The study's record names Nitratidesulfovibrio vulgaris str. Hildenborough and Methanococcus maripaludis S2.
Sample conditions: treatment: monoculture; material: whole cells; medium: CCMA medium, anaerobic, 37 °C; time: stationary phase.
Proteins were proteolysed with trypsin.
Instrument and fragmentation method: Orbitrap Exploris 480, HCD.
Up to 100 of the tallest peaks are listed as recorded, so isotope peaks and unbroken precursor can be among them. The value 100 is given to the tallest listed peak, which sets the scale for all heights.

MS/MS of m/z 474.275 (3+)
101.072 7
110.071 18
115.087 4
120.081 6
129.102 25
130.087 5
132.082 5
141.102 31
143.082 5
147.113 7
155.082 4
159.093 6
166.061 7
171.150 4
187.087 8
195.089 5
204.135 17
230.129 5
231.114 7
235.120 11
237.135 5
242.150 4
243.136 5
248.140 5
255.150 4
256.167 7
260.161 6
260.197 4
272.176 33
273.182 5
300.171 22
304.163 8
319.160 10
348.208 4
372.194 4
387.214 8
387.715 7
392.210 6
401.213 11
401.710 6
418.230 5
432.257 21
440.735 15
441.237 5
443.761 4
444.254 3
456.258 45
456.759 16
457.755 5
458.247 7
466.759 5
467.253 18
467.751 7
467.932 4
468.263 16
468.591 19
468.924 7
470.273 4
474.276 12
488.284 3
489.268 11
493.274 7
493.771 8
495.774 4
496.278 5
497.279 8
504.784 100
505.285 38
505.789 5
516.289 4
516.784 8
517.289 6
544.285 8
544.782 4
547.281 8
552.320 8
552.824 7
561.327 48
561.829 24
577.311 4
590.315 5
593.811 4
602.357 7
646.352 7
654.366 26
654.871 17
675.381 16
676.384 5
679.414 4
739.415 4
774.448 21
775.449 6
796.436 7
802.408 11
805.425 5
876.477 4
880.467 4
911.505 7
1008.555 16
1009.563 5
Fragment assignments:
504.784,y8²⁺
561.327,y9²⁺
456.258,y7²⁺
505.285,y8²⁺ iso1
272.176,a2
654.366,y10²⁺
129.102,y1-H2O
561.829,y9²⁺ iso1
300.171,b2
774.448,y6
432.257,y3
110.071,immonium H
654.871,y10²⁺ iso1
675.381,y5
456.759,y7²⁺ iso1
1008.555,y8
474.276,p³⁺
235.120,int(PH)
547.281,y4
552.320,y9-H2O²⁺
147.113,y1
552.824,y9-H2O²⁺ iso1
911.505,y7
159.093,immonium W
775.449,y6 iso1
496.278,y8-H2O²⁺ iso1
237.135,int(HV)
1009.563,y8 iso1
130.087,y1-NH3
676.384,y5 iso1
273.182,a2 iso1
505.789,y8²⁺ iso2
495.774,y8-H2O²⁺
577.311,int(PHVKD)
Interpretation: LWLPHVKDERK
Certainty: 0.99
Mods: none; Matched intensity: 57%; Protein match: Type-2 serine--tRNA ligase (serS, O30520); Protein positions: 428-438; Species: Methanococcus maripaludis; Precursor neutral mass: 1419.803 Da